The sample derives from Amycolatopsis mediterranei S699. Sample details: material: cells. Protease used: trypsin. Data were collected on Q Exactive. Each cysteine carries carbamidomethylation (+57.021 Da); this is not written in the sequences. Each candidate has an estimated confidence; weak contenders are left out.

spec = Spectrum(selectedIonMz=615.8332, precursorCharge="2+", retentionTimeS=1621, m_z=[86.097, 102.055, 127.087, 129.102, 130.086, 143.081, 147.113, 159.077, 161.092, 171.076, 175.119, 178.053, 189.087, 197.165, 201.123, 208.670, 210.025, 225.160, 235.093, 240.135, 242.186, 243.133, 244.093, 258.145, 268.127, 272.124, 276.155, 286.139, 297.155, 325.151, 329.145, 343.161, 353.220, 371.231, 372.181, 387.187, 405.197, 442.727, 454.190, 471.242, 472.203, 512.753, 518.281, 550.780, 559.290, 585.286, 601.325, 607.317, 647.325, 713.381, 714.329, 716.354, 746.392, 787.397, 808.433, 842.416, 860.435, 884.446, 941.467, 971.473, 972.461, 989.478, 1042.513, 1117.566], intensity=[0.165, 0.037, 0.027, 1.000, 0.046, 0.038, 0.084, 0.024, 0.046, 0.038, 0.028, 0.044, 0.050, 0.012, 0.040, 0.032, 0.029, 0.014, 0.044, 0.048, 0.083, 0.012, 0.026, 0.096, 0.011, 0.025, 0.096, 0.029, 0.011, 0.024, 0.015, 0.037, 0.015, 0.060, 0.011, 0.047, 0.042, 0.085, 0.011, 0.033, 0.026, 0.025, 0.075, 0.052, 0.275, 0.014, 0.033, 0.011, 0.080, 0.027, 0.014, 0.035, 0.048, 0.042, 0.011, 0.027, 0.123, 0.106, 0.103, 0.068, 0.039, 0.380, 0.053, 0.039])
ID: IKENVELEEK
Match probability: 0.99
Molecular formula: C53H91N13O20
Intensity explained: 72%
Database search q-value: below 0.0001
Species: Amycolatopsis mediterranei
Neutral mass: 1229.652 Da
Order not shown by the fragments: none
Labelled peaks:
147.113	y1
276.155	y2
405.197	y3
518.281	y4
647.325	y5
746.392	y6
860.435	y7
989.478	y8
1117.566	y9
559.290	y9++
242.186	b2
371.231	b3
713.381	b6
129.102	y1-H2O
130.086	y1-NH3
258.145	y2-H2O
387.187	y3-H2O
971.473	y8-H2O
550.780	y9-NH3++
225.160	b2-NH3
353.220	b3-H2O
607.317	parent-NH3++
243.133	int(EL)
244.093	int(EN)
325.151	int(ENV-H2O)
343.161	int(ENV)
471.242	int(VELE)
472.203	int(ENVE)
86.097	Imm-L/I
102.055	Imm-E